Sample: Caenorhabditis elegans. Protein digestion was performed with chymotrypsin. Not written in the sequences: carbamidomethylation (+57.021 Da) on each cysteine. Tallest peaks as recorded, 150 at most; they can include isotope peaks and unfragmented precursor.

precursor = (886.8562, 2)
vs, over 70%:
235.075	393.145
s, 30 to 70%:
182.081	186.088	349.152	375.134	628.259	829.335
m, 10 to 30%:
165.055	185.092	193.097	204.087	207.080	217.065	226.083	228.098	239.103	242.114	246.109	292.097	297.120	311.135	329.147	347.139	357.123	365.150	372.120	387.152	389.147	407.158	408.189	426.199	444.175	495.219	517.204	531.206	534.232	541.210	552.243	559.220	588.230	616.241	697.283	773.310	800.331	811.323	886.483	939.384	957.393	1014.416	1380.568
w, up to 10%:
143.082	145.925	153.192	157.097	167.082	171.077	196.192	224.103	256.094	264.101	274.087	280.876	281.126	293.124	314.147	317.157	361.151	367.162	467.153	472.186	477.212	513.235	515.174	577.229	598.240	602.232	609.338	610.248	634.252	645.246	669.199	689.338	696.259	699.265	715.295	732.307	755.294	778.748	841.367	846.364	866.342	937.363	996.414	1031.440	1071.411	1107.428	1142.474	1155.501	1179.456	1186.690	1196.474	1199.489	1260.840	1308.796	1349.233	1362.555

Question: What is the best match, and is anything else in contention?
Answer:
- M(ox)SGTPSGPSSDSNQGQGY [0.99]

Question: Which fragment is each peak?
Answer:
171.08,b2-CH4SO
182.08,y1
207.08,a2
217.07,b2-H2O
224.10,internal-PSG-H2O
228.10,b3-CH4SO
235.08,b2
239.10,y2
242.11,internal-PSG
246.11,internal-SGT
264.10,a3
274.09,b3-H2O
292.10,b3
314.15,internal-QGQ
329.15,b4-CH4SO
349.15,y3-H2O
365.15,a4
367.16,y3
375.13,b4-H2O
387.15,internal-PSSD
393.15,b4
407.16,y4-NH3
426.20,b5-CH4SO
472.19,b5-H2O
513.24,b6-CH4SO
552.24,y5
559.22,b6-H2O
577.23,b6
588.23,internal-PSSDSN
616.24,b7-H2O
634.25,b7
800.33,b9-H2O
841.37,b10-CH4SO
937.36,y9-H2O
1107.43,b12
1179.46,y12-NH3
1196.47,y12
1362.56,y14-H2O
1380.57,y14